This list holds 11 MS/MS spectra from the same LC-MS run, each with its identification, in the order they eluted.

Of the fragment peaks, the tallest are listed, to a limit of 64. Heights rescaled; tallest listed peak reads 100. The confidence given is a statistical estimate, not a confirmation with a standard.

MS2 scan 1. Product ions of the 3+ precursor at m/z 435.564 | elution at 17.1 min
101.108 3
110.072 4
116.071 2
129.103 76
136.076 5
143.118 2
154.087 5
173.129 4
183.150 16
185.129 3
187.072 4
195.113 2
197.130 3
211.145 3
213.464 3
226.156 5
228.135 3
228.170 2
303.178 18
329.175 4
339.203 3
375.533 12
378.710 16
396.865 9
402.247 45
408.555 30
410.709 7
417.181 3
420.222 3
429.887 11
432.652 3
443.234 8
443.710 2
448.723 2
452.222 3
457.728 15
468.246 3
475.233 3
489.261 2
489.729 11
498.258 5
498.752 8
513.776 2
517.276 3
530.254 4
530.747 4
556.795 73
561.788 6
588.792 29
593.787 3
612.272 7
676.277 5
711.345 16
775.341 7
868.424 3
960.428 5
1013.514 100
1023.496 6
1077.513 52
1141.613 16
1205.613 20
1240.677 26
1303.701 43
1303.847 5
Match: KVQEM[Oxidation]RDQRV (high, 99%)
Modified residues: oxidation on M5
Intensity explained: 46%
Backbone bonds with an ion: 6 of 9
Order not fixed by the main ion series: M5-R6, Q8-V10
Fragment matches:
mz,ion
1013.514,y8-CH4SO
556.795,y9-CH4SO^2+
1077.513,y8
402.247,y3
588.792,y9^2+
378.710,y6-CH4SO^2+
429.887,parent-NH3^3+
443.234,y7-CH4SO^2+
410.709,y6^2+
530.254,y8-H2O^2+
530.747,y8-NH3^2+
452.222,b7^2+
211.145,b2-NH3
101.108,a1
475.233,y7^2+
517.276,y4
339.203,b3-NH3
468.246,b4-NH3
443.710,b7-NH3^2+
228.170,b2

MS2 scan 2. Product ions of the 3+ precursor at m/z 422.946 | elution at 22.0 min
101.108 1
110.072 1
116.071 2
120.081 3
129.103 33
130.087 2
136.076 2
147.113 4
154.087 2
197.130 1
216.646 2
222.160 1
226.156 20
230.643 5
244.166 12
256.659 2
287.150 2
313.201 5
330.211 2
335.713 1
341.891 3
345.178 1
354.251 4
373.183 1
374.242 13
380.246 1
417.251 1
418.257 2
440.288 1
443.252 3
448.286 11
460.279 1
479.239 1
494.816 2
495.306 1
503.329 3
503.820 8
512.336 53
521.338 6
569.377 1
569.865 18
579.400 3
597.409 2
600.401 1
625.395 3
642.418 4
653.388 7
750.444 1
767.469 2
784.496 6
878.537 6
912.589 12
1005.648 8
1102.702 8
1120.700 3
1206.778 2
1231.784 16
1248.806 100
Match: FRRPLPKKPK (high, 99%)
Modified residues: none
Intensity explained: 47%
Backbone bonds with an ion: 6 of 9
Order not fixed by the main ion series: F1-R3, P4-L5
Fragment matches:
mz,ion
512.336,b8^2+
129.103,y1-H2O
226.156,y2-H2O
244.166,y2
448.286,b7^2+
503.820,b8-NH3^2+
1102.702,b9-H2O
1005.648,b8-H2O
653.388,b5-NH3
878.537,b7-NH3
230.643,b3^2+
354.251,y3-H2O
147.113,y1
443.252,b3-NH3
503.329,b8-H2O^2+
120.081,imm F
597.409,y5
287.150,b2-NH3
130.087,y1-NH3
767.469,b6
750.444,b6-NH3
460.279,b3
335.713,b5^2+
101.108,imm K

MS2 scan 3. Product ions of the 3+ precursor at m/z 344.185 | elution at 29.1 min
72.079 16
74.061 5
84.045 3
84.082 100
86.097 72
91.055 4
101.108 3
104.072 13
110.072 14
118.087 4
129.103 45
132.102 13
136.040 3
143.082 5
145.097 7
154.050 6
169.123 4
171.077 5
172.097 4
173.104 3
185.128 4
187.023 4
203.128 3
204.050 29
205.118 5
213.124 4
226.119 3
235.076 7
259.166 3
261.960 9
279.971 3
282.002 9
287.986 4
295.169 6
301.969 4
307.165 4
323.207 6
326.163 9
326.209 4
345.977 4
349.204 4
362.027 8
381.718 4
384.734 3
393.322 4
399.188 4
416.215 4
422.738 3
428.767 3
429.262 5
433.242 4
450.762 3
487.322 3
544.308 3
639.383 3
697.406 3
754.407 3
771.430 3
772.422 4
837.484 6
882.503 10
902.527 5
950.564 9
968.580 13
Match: SM[Oxidation]VKNLHSV (fairly high, 95%)
Modified residues: oxidation on M2
Intensity explained: 41%
Backbone bonds with an ion: 4 of 8
Order not fixed by the main ion series: S1-M2, K4-H7
Fragment matches:
mz,ion
84.082,imm K-NH3
86.097,imm L/I
72.079,imm V
110.072,imm H
235.076,b2
205.118,y2
171.077,b2-CH4SO
118.087,y1
349.204,y6^2+
697.406,y6
101.108,imm K

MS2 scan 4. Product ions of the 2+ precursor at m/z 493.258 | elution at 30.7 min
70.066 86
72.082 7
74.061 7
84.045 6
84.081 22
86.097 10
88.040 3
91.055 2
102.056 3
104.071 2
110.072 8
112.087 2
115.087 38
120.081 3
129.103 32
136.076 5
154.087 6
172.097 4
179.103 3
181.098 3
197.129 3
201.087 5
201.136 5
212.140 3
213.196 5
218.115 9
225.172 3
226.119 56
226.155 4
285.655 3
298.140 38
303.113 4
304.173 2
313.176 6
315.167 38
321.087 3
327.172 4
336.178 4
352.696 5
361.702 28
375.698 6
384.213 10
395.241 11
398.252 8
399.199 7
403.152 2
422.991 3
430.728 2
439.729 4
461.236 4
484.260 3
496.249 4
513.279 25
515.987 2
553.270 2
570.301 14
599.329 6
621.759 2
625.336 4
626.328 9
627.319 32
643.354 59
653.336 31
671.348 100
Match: RLQDGTPQA (high, 98%)
Modified residues: none
Intensity explained: 63%
Backbone bonds with an ion: 5 of 8
Order not fixed by the main ion series: R1-Q3, Q8-A9
Fragment matches:
mz,ion
671.348,b6
70.066,imm P
643.354,a6
226.119,internal PQ
315.167,y3
298.140,y3-NH3
653.336,b6-H2O
513.279,b4
570.301,b5
86.097,imm L/I
218.115,y2
398.252,b3
74.061,imm T
375.698,b7-H2O^2+
84.045,imm Q-NH3
201.087,y2-NH3
327.172,b6-H2O^2+
439.729,b8-H2O^2+
336.178,b6^2+
496.249,b4-NH3
285.655,b5^2+
88.040,imm D
112.087,imm R-NH3
553.270,b5-NH3

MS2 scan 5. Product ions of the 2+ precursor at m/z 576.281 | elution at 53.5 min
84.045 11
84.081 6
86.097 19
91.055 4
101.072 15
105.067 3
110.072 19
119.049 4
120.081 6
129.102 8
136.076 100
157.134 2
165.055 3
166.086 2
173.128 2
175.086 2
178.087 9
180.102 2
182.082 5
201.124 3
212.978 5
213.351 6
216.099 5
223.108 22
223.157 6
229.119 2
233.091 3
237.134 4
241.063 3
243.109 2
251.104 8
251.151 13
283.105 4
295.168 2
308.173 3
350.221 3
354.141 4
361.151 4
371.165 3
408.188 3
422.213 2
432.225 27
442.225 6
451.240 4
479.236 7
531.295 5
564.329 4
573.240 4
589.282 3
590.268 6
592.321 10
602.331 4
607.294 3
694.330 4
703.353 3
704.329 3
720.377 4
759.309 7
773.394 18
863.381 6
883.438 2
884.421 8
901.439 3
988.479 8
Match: YSQGNAVHLY (high, 99%)
Modified residues: none
Intensity explained: 66%
Backbone bonds with an ion: 8 of 9
Order not fixed by the main ion series: G4-N5
Fragment matches:
mz,ion
136.076,imm Y
432.225,y3
223.108,a2
86.097,imm L/I
110.072,imm H
773.394,y7
101.072,imm Q
251.151,internal HL
84.045,imm Q-NH3
988.479,y9
251.104,b2
884.421,y8-NH3
223.157,internal HL-CO
182.082,y1
531.295,y4
216.099,internal SQ
237.134,internal VH
602.331,y5
361.151,b3-H2O
350.221,internal VHL
233.091,b2-H2O
308.173,internal AVH
371.165,internal QGNA
243.109,internal GNA
295.168,y2
422.213,internal NAVH

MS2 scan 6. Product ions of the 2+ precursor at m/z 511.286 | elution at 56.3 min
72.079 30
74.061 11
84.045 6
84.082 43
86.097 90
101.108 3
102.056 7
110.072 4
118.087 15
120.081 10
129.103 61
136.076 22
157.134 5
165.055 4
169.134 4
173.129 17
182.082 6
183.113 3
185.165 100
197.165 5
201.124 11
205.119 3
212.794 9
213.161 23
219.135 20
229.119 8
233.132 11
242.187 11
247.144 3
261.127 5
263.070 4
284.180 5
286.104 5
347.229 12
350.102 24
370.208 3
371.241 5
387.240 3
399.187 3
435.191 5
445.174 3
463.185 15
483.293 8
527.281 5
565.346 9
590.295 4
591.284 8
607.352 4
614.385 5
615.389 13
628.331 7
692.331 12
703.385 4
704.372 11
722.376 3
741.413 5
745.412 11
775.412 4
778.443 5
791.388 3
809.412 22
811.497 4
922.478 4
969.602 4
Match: VLSDM[Oxidation]LKTV (high, 99%)
Modified residues: oxidation on M5
Intensity explained: 61%
Backbone bonds with an ion: 6 of 8
Order not fixed by the main ion series: V1-L2, M5-L6
Fragment matches:
mz,ion
185.165,a2
86.097,imm L/I
84.082,imm K-NH3
72.079,imm V
350.102,internal SDM[Oxidation]
213.161,b2
809.412,y7
219.135,y2
118.087,y1
463.185,internal LSDM[Oxidation]
347.229,y3
242.187,internal LK
233.132,internal M[Oxidation]L-CO
745.412,y7-CH4SO
201.124,y2-H2O
704.372,y6-H2O
74.061,imm T
261.127,internal M[Oxidation]L
607.352,y5
263.070,internal DM[Oxidation]
722.376,y6
101.108,imm K

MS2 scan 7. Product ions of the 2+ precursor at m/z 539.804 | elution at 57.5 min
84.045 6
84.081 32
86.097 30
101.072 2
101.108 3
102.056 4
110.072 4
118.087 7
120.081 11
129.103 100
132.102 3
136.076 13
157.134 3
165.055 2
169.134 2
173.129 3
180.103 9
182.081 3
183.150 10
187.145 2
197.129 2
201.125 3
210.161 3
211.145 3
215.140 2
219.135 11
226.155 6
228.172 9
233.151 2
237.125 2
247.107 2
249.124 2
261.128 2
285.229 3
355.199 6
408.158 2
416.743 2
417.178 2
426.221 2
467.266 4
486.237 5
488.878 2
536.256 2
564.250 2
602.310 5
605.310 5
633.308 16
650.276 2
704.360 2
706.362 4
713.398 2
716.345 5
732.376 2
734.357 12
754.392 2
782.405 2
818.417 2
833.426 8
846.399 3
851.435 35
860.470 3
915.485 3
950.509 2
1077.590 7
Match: KVPKEMFTV (high, 99%)
Modified residues: none
Intensity explained: 42%
Backbone bonds with an ion: 6 of 8
Order not fixed by the main ion series: K4-M6
Fragment matches:
mz,ion
851.435,y7
84.081,imm K-NH3
633.308,internal PKEMF
734.357,internal PKEMFT
219.135,y2
120.081,imm F
228.172,b2
833.426,y7-H2O
118.087,y1
84.045,imm E-H2O
355.199,internal PKE
486.237,internal PKEM
102.056,imm E
101.108,a1
210.161,b2-H2O
860.470,b7
211.145,b2-NH3
201.125,y2-H2O
536.256,internal KEMF
754.392,y6
426.221,y7^2+
713.398,b6
950.509,y8
408.158,internal EMF

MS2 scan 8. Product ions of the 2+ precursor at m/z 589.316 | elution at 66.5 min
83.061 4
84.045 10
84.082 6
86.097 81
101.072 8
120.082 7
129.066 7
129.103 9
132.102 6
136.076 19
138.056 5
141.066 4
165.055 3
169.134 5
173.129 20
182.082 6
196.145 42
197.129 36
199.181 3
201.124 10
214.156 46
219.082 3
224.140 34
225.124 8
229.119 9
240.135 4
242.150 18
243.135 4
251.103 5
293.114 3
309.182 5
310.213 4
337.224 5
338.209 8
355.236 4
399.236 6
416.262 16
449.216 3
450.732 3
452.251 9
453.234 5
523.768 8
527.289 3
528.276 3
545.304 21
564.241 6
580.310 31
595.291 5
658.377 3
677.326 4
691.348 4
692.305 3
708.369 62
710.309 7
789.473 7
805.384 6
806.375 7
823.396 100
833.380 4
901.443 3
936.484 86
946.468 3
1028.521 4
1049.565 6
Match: QLIDYERQL (high, 99%)
Modified residues: none
Intensity explained: 75%
Backbone bonds with an ion: 7 of 8
Order not fixed by the main ion series: R7-Q8
Fragment matches:
mz,ion
823.396,y6
936.484,y7
86.097,imm L/I
708.369,y5
214.156,a2
224.140,b2-H2O
580.310,parent-H2O^2+
545.304,y4
136.076,imm Y
242.150,b2
416.262,y3
201.124,internal ID-CO
84.045,imm E-H2O
229.119,internal ID
452.251,b4-H2O
101.072,a1
523.768,b8^2+
338.209,b3-NH3
225.124,b2-NH3
806.375,y6-NH3
805.384,y6-H2O
132.102,y1
1049.565,y8
564.241,internal DYER
399.236,y3-NH3
337.224,b3-H2O
453.234,b4-NH3
691.348,y5-NH3
1028.521,b8-H2O
243.135,y2-NH3
355.236,b3
449.216,internal YER
901.443,b7-NH3
450.732,b7-H2O^2+
293.114,internal YE
528.276,y4-NH3

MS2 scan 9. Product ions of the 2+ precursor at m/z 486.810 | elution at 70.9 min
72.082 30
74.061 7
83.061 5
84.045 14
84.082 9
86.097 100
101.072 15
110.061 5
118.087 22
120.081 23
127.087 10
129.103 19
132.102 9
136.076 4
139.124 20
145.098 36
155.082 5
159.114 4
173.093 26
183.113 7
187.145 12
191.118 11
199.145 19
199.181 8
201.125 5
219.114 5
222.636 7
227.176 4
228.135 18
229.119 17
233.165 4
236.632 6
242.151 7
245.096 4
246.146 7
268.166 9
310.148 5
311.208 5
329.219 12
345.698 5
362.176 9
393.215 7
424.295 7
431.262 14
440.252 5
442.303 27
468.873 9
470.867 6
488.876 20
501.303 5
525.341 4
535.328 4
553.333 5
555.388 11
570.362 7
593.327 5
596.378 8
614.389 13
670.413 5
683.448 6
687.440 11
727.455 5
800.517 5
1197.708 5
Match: ATLSKIIQV (high, 99%)
Modified residues: none
Intensity explained: 59%
Backbone bonds with an ion: 6 of 8
Order not fixed by the main ion series: A1-T2, S4-K5
Fragment matches:
mz,ion
86.097,imm L/I
145.098,a2
72.082,imm V
442.303,internal LSKI
173.093,b2
118.087,y1
228.135,y2-H2O
229.119,y2-NH3
101.072,imm Q
84.045,imm Q-NH3
614.389,b6
329.219,internal LSK
687.440,y6
268.166,b3-H2O
84.082,imm K-NH3
199.181,internal II-CO
596.378,b6-H2O
246.146,y2
242.151,b5-H2O^2+
74.061,imm T
183.113,internal LS-H2O
311.208,internal LSK-H2O
670.413,y6-NH3
155.082,b2-H2O
201.125,internal LS
800.517,y7
501.303,b5
227.176,internal II

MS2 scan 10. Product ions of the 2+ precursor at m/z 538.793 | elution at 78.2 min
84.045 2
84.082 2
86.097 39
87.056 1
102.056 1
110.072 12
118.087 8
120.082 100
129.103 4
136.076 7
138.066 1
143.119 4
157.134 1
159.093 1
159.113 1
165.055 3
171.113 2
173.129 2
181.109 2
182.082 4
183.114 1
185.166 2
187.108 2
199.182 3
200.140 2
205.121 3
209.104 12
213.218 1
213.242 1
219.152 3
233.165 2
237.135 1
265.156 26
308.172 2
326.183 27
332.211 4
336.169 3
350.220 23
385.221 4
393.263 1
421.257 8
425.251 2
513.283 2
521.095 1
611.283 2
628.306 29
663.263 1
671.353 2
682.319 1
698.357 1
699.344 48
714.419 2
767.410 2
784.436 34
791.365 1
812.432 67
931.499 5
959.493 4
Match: RLDAGDALFV (high, 99%)
Modified residues: none
Intensity explained: 70%
Backbone bonds with an ion: 6 of 9
Order not fixed by the main ion series: R1-D3, A4-G5
Fragment matches:
mz,ion
120.082,imm F
812.432,b8
699.344,b7
86.097,imm L/I
784.436,a8
628.306,b6
265.156,y2
118.087,y1
931.499,a9
959.493,b9
385.221,b3
671.353,a7
513.283,b5
611.283,b6-NH3
682.319,b7-NH3

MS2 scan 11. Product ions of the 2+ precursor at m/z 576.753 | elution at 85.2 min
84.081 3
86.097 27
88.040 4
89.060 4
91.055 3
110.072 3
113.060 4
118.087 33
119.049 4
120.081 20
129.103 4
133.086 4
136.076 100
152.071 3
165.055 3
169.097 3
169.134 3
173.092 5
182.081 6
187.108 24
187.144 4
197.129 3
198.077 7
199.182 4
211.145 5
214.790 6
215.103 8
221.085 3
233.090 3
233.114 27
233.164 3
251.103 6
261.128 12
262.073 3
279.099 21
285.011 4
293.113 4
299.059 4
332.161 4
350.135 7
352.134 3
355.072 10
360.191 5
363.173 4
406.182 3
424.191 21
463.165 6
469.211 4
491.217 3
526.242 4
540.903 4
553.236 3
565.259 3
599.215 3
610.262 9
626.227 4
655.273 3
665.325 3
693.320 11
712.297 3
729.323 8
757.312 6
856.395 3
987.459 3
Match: M[Oxidation]LYEGFYDV (high, 99%)
Modified residues: oxidation on M1
Intensity explained: 63%
Backbone bonds with an ion: 7 of 8
Order not fixed by the main ion series: M1-L2
Fragment matches:
mz,ion
136.076,imm Y
118.087,y1
86.097,imm L/I
233.114,y2
424.191,b3
279.099,internal YD
120.081,imm F
261.128,b2
610.262,b5
215.103,y2-H2O
729.323,y6
350.135,internal YEG
757.312,b6
251.103,internal YD-CO
360.191,b3-CH4SO
88.040,imm D
293.113,internal YE
197.129,b2-CH4SO
553.236,b4
987.459,y8-H2O
406.182,b3-H2O
856.395,b7-CH4SO

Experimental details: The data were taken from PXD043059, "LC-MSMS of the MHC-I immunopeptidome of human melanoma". Sample: Homo sapiens. The sample: extract: MHC class I immunoprecipitated peptides. No protease was added before measurement. MS instrument: orbitrap.